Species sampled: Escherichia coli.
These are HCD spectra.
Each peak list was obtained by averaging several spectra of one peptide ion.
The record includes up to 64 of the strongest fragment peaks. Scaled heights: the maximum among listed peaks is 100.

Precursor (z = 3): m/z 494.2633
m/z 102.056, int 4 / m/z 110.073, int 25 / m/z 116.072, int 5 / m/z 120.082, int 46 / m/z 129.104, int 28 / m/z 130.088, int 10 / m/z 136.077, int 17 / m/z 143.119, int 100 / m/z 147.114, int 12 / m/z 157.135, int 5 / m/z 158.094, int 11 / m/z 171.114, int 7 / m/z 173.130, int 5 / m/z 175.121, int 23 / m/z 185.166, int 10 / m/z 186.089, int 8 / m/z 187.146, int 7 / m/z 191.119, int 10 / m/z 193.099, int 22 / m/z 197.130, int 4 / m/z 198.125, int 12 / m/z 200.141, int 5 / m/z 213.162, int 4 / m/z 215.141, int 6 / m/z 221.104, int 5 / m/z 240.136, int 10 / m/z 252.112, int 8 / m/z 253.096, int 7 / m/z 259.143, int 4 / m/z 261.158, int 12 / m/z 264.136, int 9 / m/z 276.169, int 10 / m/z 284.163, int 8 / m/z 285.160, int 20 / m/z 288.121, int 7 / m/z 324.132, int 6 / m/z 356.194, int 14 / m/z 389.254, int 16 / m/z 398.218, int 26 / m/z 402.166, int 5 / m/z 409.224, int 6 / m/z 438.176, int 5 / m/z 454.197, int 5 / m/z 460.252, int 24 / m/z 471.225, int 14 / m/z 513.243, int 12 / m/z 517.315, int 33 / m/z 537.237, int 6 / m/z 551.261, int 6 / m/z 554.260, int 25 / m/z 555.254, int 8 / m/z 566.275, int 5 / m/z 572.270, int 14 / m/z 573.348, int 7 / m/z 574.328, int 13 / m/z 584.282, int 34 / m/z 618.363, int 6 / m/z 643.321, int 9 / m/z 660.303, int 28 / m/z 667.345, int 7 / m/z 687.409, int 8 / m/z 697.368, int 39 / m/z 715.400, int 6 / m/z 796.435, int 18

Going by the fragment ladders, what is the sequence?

The neutral mass of the precursor (m/z 494.2633, 3+) is 1479.768 Da.

With water plus a proton (19.018) as the starting point, the y ladder from the C-terminus reads:
y1 147.114: +128.096 = K
y2 261.158: +114.044 = N
y3 398.218: +137.060 = H
y4 513.243: +115.025 = D
y5 584.282: +71.039 = A
y6 697.368: +113.086 = L/I
y7 796.435: +99.067 = V
Final y -> MH+: 684.34 = a gap of unknown composition

From a start of one proton (1.007), the b ions read from the N-terminal end:
b ion 171.114: +170.107 = maybe A + V, or G + L/I; order not shown
b ion 285.160: +114.046 = N
b ion 356.194: +71.034 = A
b ion 471.225: +115.031 = D
b ion 572.270: +101.045 = T

Across the two ladders, b 572.270 to the complement of y 796.435: 113.08 = L/I

Putting the steps together: [gap 170.107]NADTLVLADHNK. This is not a full sequence. Leu and Ile weigh the same, so both are written L.

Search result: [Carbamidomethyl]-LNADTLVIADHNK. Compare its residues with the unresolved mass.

170.107 = [Carbamidomethyl]-L (calculated 170.106)
Whole peptide: calculated 1479.768 Da, measured 1479.768.

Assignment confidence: 99%
Annotated peaks:
143.119: a1
697.368: y6
584.282: y5
129.104: y1-H2O
398.218: y3
110.073: immonium H
554.260: b5-H2O
285.160: b2
796.435: y7
356.194: b3
572.270: b5
471.225: b4
261.158: y2
513.243: y4
147.114: y1
158.094: int. NA-CO
185.166: int. LV-CO
130.088: y1-NH3
186.089: int. NA
252.112: int. HN
555.254: b5-H2O isotope
171.114: b1
253.096: int. DH
667.345: b6-H2O
187.146: int. TL-CO
288.121: int. ADT
324.132: int. ADH
215.141: int. TL
566.275: y5-H2O
438.176: int. ADHN
454.197: b4-NH3
402.166: int. NADT
197.130: int. TL-H2O
213.162: int. LV